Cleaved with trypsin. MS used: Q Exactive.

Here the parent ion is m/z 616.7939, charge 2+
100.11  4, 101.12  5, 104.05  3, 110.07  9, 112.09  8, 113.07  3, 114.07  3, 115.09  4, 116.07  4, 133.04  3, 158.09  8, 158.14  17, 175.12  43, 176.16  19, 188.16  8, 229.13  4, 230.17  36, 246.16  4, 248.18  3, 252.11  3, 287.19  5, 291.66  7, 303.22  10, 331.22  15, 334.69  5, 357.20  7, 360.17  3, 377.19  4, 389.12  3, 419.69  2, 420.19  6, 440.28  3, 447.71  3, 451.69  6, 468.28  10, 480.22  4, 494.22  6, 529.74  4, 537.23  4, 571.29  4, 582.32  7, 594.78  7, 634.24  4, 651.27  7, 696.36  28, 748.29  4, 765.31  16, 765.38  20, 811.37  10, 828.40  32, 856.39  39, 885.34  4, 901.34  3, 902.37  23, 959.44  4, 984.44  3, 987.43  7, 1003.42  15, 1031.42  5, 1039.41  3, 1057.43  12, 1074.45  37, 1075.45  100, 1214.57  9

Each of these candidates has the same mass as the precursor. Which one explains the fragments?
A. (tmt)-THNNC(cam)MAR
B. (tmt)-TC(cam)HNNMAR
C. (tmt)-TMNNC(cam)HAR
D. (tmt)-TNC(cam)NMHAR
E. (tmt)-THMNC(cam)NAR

Best fit: A

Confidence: 0.99
Fragment annotation:
  104.05 imm. M
  110.07 imm. H
  112.09 imm. R-NH3
  133.04 imm. C(cam)
  158.09 y1-NH3+
  175.12 y1+
  229.13 y2-NH3+
  230.17 whole tag
  246.16 y2+
  252.11 int HN
  303.22 a1+
  331.22 b1+
  360.17 y3-NH3+
  377.19 y3+
  389.12 int NNC(cam)
  419.69 b5-H2O++
  420.19 b5-NH3++
  440.28 a2+
  451.69 y7++
  468.28 b2+
  494.22 b6++
  529.74 b7++
  537.23 y4+
  582.32 b3+
  634.24 y5-NH3+
  651.27 y5+
  696.36 b4+
  748.29 y6-NH3+
  765.31 y6+
  828.40 a5+
  856.39 b5+
  885.34 y7-NH3+
  902.37 y7+
  959.44 a6+
  987.43 b6+